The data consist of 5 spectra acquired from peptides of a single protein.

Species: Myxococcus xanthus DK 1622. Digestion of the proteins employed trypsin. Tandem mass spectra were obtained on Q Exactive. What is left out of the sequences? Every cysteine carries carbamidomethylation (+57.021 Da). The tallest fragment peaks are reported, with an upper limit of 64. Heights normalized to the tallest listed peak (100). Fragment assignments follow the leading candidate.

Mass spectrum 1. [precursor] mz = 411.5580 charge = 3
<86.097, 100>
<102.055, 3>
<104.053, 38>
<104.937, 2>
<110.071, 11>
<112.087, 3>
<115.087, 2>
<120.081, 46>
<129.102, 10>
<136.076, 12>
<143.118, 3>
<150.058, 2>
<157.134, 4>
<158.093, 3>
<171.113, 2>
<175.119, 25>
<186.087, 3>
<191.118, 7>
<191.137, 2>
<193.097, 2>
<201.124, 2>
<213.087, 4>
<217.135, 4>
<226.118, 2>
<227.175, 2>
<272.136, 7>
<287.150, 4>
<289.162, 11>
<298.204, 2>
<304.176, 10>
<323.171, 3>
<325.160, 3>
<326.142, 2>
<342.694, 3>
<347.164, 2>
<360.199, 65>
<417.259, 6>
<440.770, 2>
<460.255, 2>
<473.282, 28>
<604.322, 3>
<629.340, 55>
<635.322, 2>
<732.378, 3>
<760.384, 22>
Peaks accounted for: 175.12: y(1), 289.16: y(2), 360.20: y(3), 473.28: y(4), 604.32: y(5), 304.18: b(2), 417.26: b(3), 629.34: b(5), 760.38: b(6), 158.09: y(1)-NH3, 272.14: y(2)-NH3, 287.15: b(2)-NH3, 186.09: internal AN, 213.09: internal PD, 86.10: imm(L/I), 104.05: imm(M), 112.09: imm(R-NH3), 120.08: imm(F)
Putative IDs:
  FRIPDMLANR (confident, 99%)

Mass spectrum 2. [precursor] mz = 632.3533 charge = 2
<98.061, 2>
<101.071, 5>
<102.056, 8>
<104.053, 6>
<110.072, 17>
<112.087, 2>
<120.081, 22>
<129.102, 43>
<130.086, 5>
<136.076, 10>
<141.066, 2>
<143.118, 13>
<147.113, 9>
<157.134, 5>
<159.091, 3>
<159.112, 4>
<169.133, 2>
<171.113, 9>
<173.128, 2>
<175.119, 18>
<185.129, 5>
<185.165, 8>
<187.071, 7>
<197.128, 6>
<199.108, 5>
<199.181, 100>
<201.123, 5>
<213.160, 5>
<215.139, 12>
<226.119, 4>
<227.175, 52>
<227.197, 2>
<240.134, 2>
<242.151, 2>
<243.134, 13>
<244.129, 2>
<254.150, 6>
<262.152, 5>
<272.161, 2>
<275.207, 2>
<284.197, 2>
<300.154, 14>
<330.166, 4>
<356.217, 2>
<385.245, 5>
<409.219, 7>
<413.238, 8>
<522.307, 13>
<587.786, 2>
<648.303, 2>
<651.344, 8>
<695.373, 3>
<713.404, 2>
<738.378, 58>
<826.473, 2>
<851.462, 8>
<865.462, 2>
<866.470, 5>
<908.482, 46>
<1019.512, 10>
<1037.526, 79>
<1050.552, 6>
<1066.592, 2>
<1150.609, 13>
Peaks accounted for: 175.12: y(1), 262.15: y(2), 409.22: y(3), 522.31: y(4), 651.34: y(5), 738.38: y(6), 851.46: y(7), 908.48: y(8), 1037.53: y(9), 1150.61: y(10), 227.18: b(2), 356.22: b(3), 413.24: b(4), 1019.51: y(9)-H2O, 199.18: a(2), 385.25: a(4), 143.12: internal GI-CO, 171.11: internal GI, 173.13: internal IS-CO, 187.07: internal EG, 201.12: internal IS, 215.14: internal LE-CO, 243.13: internal LE, 300.15: internal LEG, 330.17: internal ISE, 102.06: imm(E), 112.09: imm(R-NH3), 120.08: imm(F)
Putative IDs:
  ILEGISELFSR (confident, 99%)

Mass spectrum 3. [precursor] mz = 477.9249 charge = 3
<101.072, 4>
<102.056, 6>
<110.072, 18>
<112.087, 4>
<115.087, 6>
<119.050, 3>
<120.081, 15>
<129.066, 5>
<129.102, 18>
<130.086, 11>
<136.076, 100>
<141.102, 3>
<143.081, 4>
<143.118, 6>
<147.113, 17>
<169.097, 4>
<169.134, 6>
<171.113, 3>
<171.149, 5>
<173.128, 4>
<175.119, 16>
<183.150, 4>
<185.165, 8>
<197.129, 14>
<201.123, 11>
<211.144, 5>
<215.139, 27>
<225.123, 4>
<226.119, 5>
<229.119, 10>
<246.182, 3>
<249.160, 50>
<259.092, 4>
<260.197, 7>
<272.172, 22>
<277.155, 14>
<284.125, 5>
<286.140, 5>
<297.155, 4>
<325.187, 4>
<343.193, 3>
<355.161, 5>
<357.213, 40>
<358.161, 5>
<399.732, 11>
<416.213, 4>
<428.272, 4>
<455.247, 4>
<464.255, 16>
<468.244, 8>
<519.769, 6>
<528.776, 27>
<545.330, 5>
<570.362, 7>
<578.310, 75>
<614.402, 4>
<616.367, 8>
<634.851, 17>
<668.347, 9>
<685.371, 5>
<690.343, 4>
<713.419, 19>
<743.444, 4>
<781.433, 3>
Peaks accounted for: 175.12: y(1), 272.17: y(2), 428.27: y(3), 685.37: y(6), 343.19: y(6)^2, 399.73: y(7)^2, 464.26: y(8)^2, 528.78: y(9)^2, 578.31: y(10)^2, 634.85: y(11)^2, 277.16: b(2), 668.35: y(6)-NH3, 781.43: y(7)-NH3, 455.25: y(8)-H2O^2, 519.77: y(9)-H2O^2, 249.16: a(2), 101.07: internal GA-CO, 129.07: internal GA, 143.12: internal LG-CO, 171.11: internal LG, 201.12: internal VE-CO, 229.12: internal VE, 259.09: internal EE, 358.16: internal VEE, 102.06: imm(E), 112.09: imm(R-NH3), 136.08: imm(Y)
Putative IDs:
  YLVEELGAERPR (confident, 99%)

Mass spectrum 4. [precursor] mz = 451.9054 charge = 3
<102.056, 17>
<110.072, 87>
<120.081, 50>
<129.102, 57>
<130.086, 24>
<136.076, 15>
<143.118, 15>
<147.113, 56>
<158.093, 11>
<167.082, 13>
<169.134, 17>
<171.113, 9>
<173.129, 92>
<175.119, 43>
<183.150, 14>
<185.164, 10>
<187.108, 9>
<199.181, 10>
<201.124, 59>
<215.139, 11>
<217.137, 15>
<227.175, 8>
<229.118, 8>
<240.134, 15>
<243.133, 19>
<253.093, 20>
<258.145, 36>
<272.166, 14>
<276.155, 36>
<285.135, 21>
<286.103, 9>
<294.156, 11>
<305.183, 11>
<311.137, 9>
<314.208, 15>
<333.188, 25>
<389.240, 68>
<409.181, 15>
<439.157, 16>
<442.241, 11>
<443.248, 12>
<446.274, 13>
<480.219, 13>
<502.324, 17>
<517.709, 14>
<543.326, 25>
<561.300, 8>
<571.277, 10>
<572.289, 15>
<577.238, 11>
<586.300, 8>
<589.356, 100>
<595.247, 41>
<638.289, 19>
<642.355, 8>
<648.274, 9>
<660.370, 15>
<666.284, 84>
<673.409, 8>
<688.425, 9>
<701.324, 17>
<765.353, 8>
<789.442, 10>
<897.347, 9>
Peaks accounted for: 147.11: y(1), 276.16: y(2), 389.24: y(3), 502.32: y(4), 589.36: y(5), 688.43: y(6), 294.16: b(3), 409.18: b(4), 480.22: b(5), 595.25: b(6), 666.28: b(7), 765.35: b(8), 130.09: y(1)-NH3, 258.15: y(2)-H2O, 577.24: b(6)-H2O, 648.27: b(7)-H2O, 129.10: a(2), 638.29: a(7), 143.12: internal AV-CO, 171.11: internal AV, 173.13: internal SI-CO, 187.11: internal VS, 199.18: internal IL-CO, 201.12: internal SI, 215.14: internal LE-CO, 227.18: internal IL, 243.13: internal LE, 253.09: internal HD, 314.21: internal SIL, 439.16: internal HDAD, 443.25: internal SILE, 102.06: imm(E), 110.07: imm(H)
Putative IDs:
  GVHDADAVSILEK (confident, 99%)
Likely also present: FHSMCPHHLLPLTGR (4+), giving 175.12: y(1), 285.14: b(2), 333.19: y(3), 446.27: y(4), 543.33: y(5), 897.35: b(7)

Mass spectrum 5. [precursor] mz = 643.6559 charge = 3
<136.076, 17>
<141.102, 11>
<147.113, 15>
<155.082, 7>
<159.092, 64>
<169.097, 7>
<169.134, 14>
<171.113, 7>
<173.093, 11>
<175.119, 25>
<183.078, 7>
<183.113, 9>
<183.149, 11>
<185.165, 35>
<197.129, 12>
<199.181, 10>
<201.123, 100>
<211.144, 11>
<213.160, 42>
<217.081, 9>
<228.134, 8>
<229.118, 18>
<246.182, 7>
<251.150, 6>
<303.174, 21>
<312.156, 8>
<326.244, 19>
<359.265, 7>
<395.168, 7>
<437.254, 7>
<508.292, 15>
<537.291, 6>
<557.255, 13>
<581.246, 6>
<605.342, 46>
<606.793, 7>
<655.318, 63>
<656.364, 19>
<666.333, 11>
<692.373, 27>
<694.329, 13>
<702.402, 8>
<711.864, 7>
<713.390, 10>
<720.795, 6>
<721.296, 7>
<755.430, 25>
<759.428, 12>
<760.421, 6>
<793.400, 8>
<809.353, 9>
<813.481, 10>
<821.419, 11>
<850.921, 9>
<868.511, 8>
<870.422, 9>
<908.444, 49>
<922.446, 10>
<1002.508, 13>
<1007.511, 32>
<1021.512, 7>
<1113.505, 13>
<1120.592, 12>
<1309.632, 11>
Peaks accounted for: 175.12: y(1), 437.25: y(3), 508.29: y(4), 605.34: y(5), 303.17: y(5)^2, 692.37: y(6), 821.42: y(7), 908.44: y(8), 1007.51: y(9), 1120.59: y(10), 850.92: y(14)^2, 229.12: b(2), 809.35: b(6), 922.45: b(7), 1021.51: b(8), 201.12: a(2), 141.10: internal PA-CO, 169.10: internal PA, 171.11: internal AV, 185.17: internal LV-CO, 213.16: internal LV, 217.08: internal SE, 251.15: internal HL, 395.17: internal EQH, 581.25: internal WEQH, 136.08: imm(Y), 159.09: imm(W)
Putative IDs:
  DLWEQHLVSESPAVYR (confident, 99%)

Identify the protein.
DNA repair protein (MXAN_3572, Q1D6G1).